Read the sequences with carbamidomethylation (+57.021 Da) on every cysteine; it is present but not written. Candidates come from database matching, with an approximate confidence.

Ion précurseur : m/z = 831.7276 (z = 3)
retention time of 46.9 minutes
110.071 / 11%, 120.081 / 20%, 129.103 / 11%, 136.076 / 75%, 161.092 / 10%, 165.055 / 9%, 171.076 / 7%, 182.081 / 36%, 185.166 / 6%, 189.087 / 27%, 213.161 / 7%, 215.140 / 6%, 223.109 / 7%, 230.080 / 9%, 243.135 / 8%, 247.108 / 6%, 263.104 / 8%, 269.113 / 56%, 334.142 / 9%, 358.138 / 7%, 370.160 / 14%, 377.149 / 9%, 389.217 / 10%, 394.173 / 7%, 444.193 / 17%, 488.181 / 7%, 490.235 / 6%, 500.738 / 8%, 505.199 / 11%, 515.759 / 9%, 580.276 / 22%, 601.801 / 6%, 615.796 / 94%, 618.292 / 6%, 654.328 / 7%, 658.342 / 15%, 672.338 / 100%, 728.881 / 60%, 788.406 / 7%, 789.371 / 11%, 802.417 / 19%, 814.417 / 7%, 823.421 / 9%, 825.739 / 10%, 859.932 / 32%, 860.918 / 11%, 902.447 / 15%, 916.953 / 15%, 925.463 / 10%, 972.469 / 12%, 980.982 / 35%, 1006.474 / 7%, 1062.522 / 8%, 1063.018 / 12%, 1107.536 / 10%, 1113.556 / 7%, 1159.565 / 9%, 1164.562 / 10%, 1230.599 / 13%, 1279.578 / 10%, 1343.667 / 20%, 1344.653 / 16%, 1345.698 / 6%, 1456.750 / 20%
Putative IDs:
#1 LEGSHQHIQEALIFDNQYTSY (99%)
Modified residues: none | Molecular formula: C111H161N29O37 | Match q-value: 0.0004 | Precursor neutral mass: 2492.161 Da | Specificity: one end was not made by the enzyme | Residues whose order the peaks leave open: L1-E2, G3-H7
Annotation:
110.071 / 11% immonium H, 120.081 / 20% immonium F, 129.103 / 11% ?, 136.076 / 75% immonium Y, 161.092 / 10% internal TS-CO, 165.055 / 9% ?, 171.076 / 7% internal TS-H2O, 182.081 / 36% y1, 185.166 / 6% ?, 189.087 / 27% internal TS, 213.161 / 7% ?, 215.140 / 6% a2, 223.109 / 7% ?, 230.080 / 9% ?, 243.135 / 8% b2, 247.108 / 6% ?, 263.104 / 8% internal FD, 269.113 / 56% y2, 334.142 / 9% ?, 358.138 / 7% internal DNQ, 370.160 / 14% y3, 377.149 / 9% ?, 389.217 / 10% ?, 394.173 / 7% ?, 444.193 / 17% ?, 488.181 / 7% ?, 490.235 / 6% ?, 500.738 / 8% ?, 505.199 / 11% ?, 515.759 / 9% b9++, 580.276 / 22% b10++, 601.801 / 6% ?, 615.796 / 94% b11++, 618.292 / 6% ?, 654.328 / 7% ?, 658.342 / 15% ?, 672.338 / 100% b12++, 728.881 / 60% b13++, 788.406 / 7% ?, 789.371 / 11% b7, 802.417 / 19% b14++, 814.417 / 7% ?, 823.421 / 9% ?, 825.739 / 10% prec-H2O+++, 859.932 / 32% b15++, 860.918 / 11% ?, 902.447 / 15% b8, 916.953 / 15% b16++, 925.463 / 10% ?, 972.469 / 12% b17-NH3++, 980.982 / 35% b17++, 1006.474 / 7% ?, 1062.522 / 8% b18++, 1063.018 / 12% b18++ 13C, 1107.536 / 10% ?, 1113.556 / 7% ?, 1159.565 / 9% b10, 1164.562 / 10% ?, 1230.599 / 13% b11, 1279.578 / 10% ?, 1343.667 / 20% b12, 1344.653 / 16% ?, 1345.698 / 6% ?, 1456.750 / 20% b13

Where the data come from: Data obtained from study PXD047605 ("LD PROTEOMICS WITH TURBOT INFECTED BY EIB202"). Organism: Scophthalmus maximus. Sample conditions: material: liver lipid droplets; time: 48 hours post-injection; treatment: PBS injection (control). Protein cleavage by trypsin. Fragmentation was carried out by HCD, with Q Exactive HF as the instrument.